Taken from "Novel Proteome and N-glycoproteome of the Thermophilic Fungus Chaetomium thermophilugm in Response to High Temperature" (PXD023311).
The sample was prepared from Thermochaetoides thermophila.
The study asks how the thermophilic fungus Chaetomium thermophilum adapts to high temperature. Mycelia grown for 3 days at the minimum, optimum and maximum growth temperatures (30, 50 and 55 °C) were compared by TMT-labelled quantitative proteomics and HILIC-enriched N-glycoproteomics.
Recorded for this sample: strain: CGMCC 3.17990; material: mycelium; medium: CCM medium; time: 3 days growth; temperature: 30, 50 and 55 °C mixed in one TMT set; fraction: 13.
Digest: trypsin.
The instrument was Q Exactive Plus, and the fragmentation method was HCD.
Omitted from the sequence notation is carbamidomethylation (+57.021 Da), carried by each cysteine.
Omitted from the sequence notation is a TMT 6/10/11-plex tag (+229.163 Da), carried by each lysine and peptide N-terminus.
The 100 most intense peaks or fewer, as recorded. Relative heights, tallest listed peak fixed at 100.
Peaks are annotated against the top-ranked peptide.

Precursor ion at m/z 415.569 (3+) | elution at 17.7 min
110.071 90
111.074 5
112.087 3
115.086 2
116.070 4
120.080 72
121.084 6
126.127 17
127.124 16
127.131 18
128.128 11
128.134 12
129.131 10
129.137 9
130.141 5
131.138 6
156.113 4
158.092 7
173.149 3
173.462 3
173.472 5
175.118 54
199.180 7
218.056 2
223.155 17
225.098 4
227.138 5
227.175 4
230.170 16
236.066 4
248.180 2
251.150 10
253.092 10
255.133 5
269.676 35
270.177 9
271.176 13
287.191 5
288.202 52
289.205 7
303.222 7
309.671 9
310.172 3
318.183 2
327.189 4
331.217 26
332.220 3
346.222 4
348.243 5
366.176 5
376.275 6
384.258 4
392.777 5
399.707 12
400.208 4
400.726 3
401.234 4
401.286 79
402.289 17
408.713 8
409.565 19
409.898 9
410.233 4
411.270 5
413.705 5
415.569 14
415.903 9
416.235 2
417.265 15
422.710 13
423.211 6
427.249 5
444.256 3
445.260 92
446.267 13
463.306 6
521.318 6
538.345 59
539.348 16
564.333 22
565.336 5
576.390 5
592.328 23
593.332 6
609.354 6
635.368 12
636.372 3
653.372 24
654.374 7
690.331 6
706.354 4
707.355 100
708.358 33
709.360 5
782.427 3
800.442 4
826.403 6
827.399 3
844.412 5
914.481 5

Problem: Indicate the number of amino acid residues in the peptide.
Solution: 8 residues.

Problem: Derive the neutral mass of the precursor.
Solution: That works out to 1243.685 Da: (m/z − 1.00728) × 3.

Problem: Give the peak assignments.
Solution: b4 = 707.355; b2 = 445.260; Imm-H = 110.071; y3 = 401.286; Imm-F = 120.080; y4 = 538.345; y1 = 175.118; y2 = 288.202; y4 2+ = 269.676; b4 isotope = 708.358; b1 = 331.217; y5 = 653.372; b3 = 592.328; a3 = 564.333; precursor-H2O 3+ = 409.565; reporter = 127.131; internal-HI-CO = 223.155; y3 isotope = 402.289; reporter = 126.127; y4 isotope = 539.348; cleaved tag = 230.170; reporter = 127.124; a2 = 417.265; precursor 3+ = 415.569; y2-NH3 = 271.176; b2 isotope = 446.267; b5 2+ = 422.710; reporter = 128.134; reporter = 128.128; internal-HI = 251.150; reporter = 129.131; internal-N(deam)H = 253.092; precursor-H2O 3+ isotope = 409.898; precursor 3+ isotope = 415.903; reporter = 129.137; y4 2+ isotope = 270.177; y1-NH3 = 158.092; y5 isotope = 654.374; a1 = 303.222; internal-IL-CO = 199.180; y2 isotope = 289.205; b3 isotope = 593.332; reporter = 131.138; b5-H2O = 826.403; b5 2+ isotope = 423.211; b4-NH3 = 690.331; y4-NH3 = 521.318; Imm-F isotope = 121.084; b2-H2O = 427.249; b5-H2O 2+ = 413.705; b4 2nd isotope = 709.360; Imm-H isotope = 111.074; internal-N(deam)HI = 366.176; a3 isotope = 565.336; y7 = 914.481; reporter = 130.141; b5 = 844.412; precursor-H2O 3+ 2nd isotope = 410.233; y3-NH3 = 384.258; y5 2+ = 327.189; internal-IL = 227.175; y6 = 800.442; internal-N(deam)H-CO = 225.098; Imm-R-NH3 = 112.087; b5-H2O isotope = 827.399; b1 isotope = 332.220; y6 2+ = 400.726; precursor 3+ 2nd isotope = 416.235

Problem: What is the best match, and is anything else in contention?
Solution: TNFN(deam)HILR
Match probability: 99%

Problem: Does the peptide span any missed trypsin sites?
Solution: Missed sites: 0.